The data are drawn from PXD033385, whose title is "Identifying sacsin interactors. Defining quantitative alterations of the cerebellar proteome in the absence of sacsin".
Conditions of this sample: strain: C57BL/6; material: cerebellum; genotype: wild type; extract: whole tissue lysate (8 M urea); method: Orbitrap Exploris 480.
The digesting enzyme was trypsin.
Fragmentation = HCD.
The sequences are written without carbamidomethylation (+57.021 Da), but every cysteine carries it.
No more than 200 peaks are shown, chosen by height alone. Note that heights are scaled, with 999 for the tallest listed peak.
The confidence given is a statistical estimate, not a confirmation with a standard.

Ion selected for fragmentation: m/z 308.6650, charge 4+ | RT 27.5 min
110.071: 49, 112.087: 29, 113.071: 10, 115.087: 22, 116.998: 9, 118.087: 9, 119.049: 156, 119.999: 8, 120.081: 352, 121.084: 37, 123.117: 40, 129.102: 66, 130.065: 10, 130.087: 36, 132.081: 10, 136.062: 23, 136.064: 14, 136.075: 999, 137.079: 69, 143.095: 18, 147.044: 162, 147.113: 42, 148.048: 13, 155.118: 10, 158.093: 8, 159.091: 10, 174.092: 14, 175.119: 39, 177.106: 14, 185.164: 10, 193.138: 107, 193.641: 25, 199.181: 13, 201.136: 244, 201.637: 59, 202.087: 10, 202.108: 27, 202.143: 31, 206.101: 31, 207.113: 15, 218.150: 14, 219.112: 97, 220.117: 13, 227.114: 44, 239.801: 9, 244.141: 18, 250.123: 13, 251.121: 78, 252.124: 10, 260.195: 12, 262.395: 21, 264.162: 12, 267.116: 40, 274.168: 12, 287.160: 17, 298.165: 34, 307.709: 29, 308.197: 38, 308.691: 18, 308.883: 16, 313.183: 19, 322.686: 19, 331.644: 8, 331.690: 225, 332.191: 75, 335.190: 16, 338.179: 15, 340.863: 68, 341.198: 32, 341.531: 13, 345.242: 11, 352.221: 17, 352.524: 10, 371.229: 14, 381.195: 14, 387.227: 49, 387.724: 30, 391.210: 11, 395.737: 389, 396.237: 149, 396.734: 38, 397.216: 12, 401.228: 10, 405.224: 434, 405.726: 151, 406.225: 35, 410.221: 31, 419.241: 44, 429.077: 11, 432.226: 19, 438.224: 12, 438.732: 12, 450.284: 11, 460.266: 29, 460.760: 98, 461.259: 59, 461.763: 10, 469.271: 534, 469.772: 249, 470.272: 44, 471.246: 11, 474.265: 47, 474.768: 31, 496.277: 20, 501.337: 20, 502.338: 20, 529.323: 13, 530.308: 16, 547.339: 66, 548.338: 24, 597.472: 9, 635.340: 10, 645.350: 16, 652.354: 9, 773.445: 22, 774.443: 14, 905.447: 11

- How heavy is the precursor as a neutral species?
  1230.631 Da, i.e. (m/z − 1.00728) × 4.

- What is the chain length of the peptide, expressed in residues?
  Number of residues: 9.

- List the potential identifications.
  YMFSRPFRK
P(correct): 99%

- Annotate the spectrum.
  136.08 → immonium Y
469.27 → y7++
395.74 → y6++
120.08 → immonium F
469.77 → y7++ M+1
396.24 → y6++ M+1
460.76 → y7-NH3++
137.08 → immonium Y M+1
547.34 → y4
129.10 → y1-H2O
461.26 → y7-NH3++ M+1
387.23 → y6-NH3++
470.27 → y7++ M+2
147.11 → y1
267.12 → a2
121.08 → immonium F M+1
130.09 → y1-NH3
112.09 → immonium R-NH3
460.27 → y7-H2O++
548.34 → y4 M+1
773.45 → y6-NH3
313.18 → y7+++
244.14 → SR internal
352.22 → y5++
530.31 → y4-NH3
774.44 → y6-NH3 M+1
529.32 → y4-H2O
264.16 → y6+++
274.17 → y4++
450.28 → y3
391.21 → FSR internal
461.76 → y7-NH3++ M+2
401.23 → RPF internal

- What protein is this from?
  Large ribosomal subunit protein eL21 (RPL21, P46778, Homo sapiens), residues 13 to 21 (other genes whose proteins hold it: 1).